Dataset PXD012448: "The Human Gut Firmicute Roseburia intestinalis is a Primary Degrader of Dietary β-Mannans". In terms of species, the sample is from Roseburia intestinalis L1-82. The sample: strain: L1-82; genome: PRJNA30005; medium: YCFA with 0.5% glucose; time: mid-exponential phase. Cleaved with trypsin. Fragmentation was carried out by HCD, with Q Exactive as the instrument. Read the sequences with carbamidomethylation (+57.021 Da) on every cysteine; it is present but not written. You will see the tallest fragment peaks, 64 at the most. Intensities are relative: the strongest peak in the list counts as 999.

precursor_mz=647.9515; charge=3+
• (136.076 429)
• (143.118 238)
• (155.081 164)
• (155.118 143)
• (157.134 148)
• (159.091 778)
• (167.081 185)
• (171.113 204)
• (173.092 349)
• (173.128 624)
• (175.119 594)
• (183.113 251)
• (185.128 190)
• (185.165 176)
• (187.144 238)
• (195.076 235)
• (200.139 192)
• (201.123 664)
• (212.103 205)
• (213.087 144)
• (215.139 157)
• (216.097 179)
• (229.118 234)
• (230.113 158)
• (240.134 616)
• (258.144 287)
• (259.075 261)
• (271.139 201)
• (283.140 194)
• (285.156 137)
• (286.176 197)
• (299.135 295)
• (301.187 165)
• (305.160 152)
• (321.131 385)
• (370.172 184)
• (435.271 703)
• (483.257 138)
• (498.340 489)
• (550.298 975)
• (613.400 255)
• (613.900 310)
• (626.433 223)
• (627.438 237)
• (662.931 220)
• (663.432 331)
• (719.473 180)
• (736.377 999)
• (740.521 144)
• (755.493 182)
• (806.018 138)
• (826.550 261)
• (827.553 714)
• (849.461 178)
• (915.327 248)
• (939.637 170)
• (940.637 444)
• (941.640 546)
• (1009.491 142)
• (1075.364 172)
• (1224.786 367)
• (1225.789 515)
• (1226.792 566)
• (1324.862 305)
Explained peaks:
736.377,y5
550.298,y4
159.091,imm W
435.271,y3
175.119,y1
259.075,b2-H2O
915.327,b7-H2O
849.461,y6
1075.364,b8-H2O
305.160,y2-NH3
213.087,b2-CH4SO
1009.491,y7
Suggested sequence: EM(ox)ENHFECLWDLFR (very likely, 90%)
Mods: oxidation on M2
Theoretical neutral mass: 1940.8186 Da
Intensity explained: 27%
Backbone bonds with an ion: 6 of 13
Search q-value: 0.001
Source protein: Oleate hydratase (RIL182_03351, C7G8R7)
Residues: 145-158
Protein's organism: Roseburia intestinalis
Stretches of unproven order: E1-E7, L12-F13